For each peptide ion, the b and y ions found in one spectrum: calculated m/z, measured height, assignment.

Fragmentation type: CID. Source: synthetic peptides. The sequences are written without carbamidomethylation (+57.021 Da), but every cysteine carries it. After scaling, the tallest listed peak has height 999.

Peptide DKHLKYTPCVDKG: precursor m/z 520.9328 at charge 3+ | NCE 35
191.098:5 = b3^2|204.134:45 = y2|244.129:180 = b2|289.634:16 = y5^2|311.687:32 = b5^2|319.161:32 = y3|338.160:358 = y6^2|381.188:30 = b3
388.684:87 = y7^2|393.219:99 = b6^2|418.230:63 = y4|443.743:483 = b7^2|470.216:20 = y8^2|492.269:46 = b8^2|494.272:194 = b4|534.263:35 = y9^2
572.284:30 = b9^2|578.260:69 = y5|590.805:255 = y10^2|622.367:232 = b5|659.335:999 = y11^2|675.313:443 = y6|679.332:255 = b11^2|723.382:18 = y12^2
743.380:21 = b12^2|776.361:46 = y7|785.430:29 = b6|886.478:88 = b7|939.424:66 = y8|1067.519:45 = y9|1143.562:1 = b9|1180.603:2 = y10
1242.630:2 = b10|1357.657:3 = b11

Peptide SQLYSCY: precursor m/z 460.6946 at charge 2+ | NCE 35
182.081:835 = y1|216.098:558 = b2|329.182:406 = b3|342.112:96 = y2|429.144:999 = y3|492.245:139 = b4|579.277:15 = b5|592.207:349 = y4
705.291:631 = y5|739.308:927 = b6|833.350:8 = y6

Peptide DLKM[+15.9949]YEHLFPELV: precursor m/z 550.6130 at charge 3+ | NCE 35
179.110:1 = b3^2|229.118:20 = b2|231.170:85 = y2|334.160:11 = b5^2|357.213:9 = b3|360.213:7 = y3|398.681:6 = b6^2|457.266:101 = y4
467.210:11 = b7^2|492.263:593 = y8^2|504.249:10 = b4|573.795:6 = y9^2|604.334:13 = y5|645.813:27 = b10^2|647.313:8 = y10^2|667.312:5 = b5
710.334:999 = b11^2|711.360:977 = y11^2|717.418:31 = y6|796.355:5 = b6|854.477:16 = y7|933.413:1 = b7|983.520:62 = y8|1046.498:2 = b8
1193.566:17 = b9|1419.661:1 = b11

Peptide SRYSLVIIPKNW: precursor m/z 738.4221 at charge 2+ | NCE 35
244.140:3 = b2|319.140:56 = y2|353.698:2 = b6^2|407.204:2 = b3|410.240:4 = b7^2|435.266:3 = y7^2|447.235:26 = y3|466.782:3 = b8^2
494.236:4 = b4|515.308:9 = b9^2|535.324:3 = y9^2|544.288:459 = y4|579.356:30 = b10^2|607.320:29 = b5|616.856:4 = y10^2|636.377:186 = b11^2
657.372:103 = y5|706.388:81 = b6|770.456:19 = y6|819.472:188 = b7|869.524:13 = y7|932.556:999 = b8|982.608:2 = y8|1029.609:10 = b9
1069.641:2 = y9|1157.704:91 = b10|1232.704:7 = y10|1271.747:7 = b11|1388.805:1 = y11

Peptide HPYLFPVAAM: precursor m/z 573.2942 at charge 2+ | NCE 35
221.095:58 = y2|235.119:13 = b2|292.133:35 = y3|329.671:20 = b5^2|378.197:13 = b6^2|391.201:6 = y4|398.182:10 = b3|427.732:26 = b7^2
463.250:406 = b8^2|488.254:159 = y5|498.769:999 = b9^2|511.266:47 = b4|635.322:29 = y6|658.335:92 = b5|748.406:4 = y7|755.388:7 = b6
854.456:83 = b7|911.470:6 = y8|925.493:199 = b8|996.530:185 = b9|1008.522:1 = y9

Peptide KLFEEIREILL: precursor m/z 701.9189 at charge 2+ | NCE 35
242.186:40 = b2|245.186:37 = y2|324.174:8 = b5^2|358.270:52 = y3|443.274:8 = y7^2|518.297:18 = b4|523.287:88 = b8^2|579.830:419 = b9^2
636.372:999 = b10^2|643.414:83 = y5|647.340:15 = b5|756.498:58 = y6|885.540:18 = y7|1014.583:30 = y8|1045.568:35 = b8|1158.652:40 = b9
1161.651:117 = y9|1274.735:61 = y10

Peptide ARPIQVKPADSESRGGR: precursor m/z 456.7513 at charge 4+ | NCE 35
175.119:7 = y1|223.135:1 = y4^2|228.146:45 = b2|232.140:2 = y2|265.173:1 = b7^3|266.651:184 = y5^2|283.674:43 = b5^2|289.162:16 = y3
297.524:2 = b8^3|312.149:1 = y9^3|321.203:1 = b9^3|325.198:3 = b3|331.172:1 = y6^2|333.208:14 = b6^2|344.500:98 = y10^3|359.545:3 = b10^3
374.688:331 = y7^2|387.199:36 = y11^3|388.556:4 = b11^3|397.256:2 = b7^2|432.202:52 = y8^2|438.282:45 = b4|445.263:23 = y4|445.782:23 = b8^2
460.581:1 = b13^3|462.908:2 = y13^3|467.720:37 = y9^2|481.301:3 = b9^2|500.602:11 = y14^3|512.615:10 = b14^3|516.247:999 = y10^2|531.622:3 = b15^3
532.295:10 = y5|532.953:52 = y15^3|538.814:154 = b10^2|550.629:2 = b16^3|566.341:105 = b5|580.294:70 = y11^2|582.330:14 = b11^2|629.829:56 = y12^2
646.852:77 = b12^2|661.338:2 = y6|665.409:266 = b6|693.858:3 = y13^2|748.370:6 = y7|793.504:39 = b7|798.926:1 = y15^2|863.397:1 = y8
934.434:1 = y9|961.594:1 = b9|1031.486:1 = y10|1076.621:1 = b10

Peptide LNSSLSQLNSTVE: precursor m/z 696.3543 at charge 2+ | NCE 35
228.134:40 = b2|247.129:154 = y2|315.166:33 = b3|348.177:85 = y3|402.198:119 = b4|435.209:222 = y4|515.282:572 = b5|549.251:645 = y5
602.314:199 = b6|662.336:459 = y6|730.373:619 = b7|790.394:311 = y7|843.457:345 = b8|877.426:999 = y8|957.500:302 = b9|990.510:100 = y9
1044.532:103 = b10|1077.542:55 = y10|1145.580:352 = b11|1164.574:21 = y11|1244.648:350 = b12

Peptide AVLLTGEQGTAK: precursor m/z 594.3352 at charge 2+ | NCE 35
171.113:23 = b2|218.150:30 = y2|284.197:294 = b3|317.164:63 = y6^2|319.198:39 = y3|345.674:13 = y7^2|376.219:141 = y4|396.198:29 = y8^2
397.281:226 = b4|452.740:33 = y9^2|498.329:425 = b5|504.278:69 = y5|509.282:632 = y10^2|555.350:66 = b6|558.817:133 = y11^2|633.320:124 = y6
684.393:69 = b7|690.342:756 = y7|791.389:999 = y8|812.451:116 = b8|869.473:50 = b9|904.473:365 = y9|970.520:52 = b10|1017.557:175 = y10
1041.557:44 = b11

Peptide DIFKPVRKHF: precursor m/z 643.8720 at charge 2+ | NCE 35
229.118:34 = b2|301.171:8 = b5^2|303.145:122 = y2|376.187:29 = b3|392.235:41 = y6^2|431.240:22 = y3|456.282:114 = y7^2|492.803:60 = b8^2
504.282:32 = b4|529.817:166 = y8^2|561.333:229 = b9^2|586.359:391 = y9^2|587.341:227 = y4|601.334:56 = b5|686.410:26 = y5|700.403:17 = b6
783.462:999 = y6|856.504:42 = b7|911.557:98 = y7|984.599:234 = b8|1058.626:44 = y8|1121.658:6 = b9|1171.710:1 = y9

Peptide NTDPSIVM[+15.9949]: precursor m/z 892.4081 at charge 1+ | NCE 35
265.122:24 = y2|331.125:12 = b3|378.206:17 = y3|428.178:12 = b4|465.238:11 = y4|515.210:25 = b5|562.291:733 = y5|628.294:614 = b6
677.317:188 = y6|727.362:999 = b7|778.365:40 = y7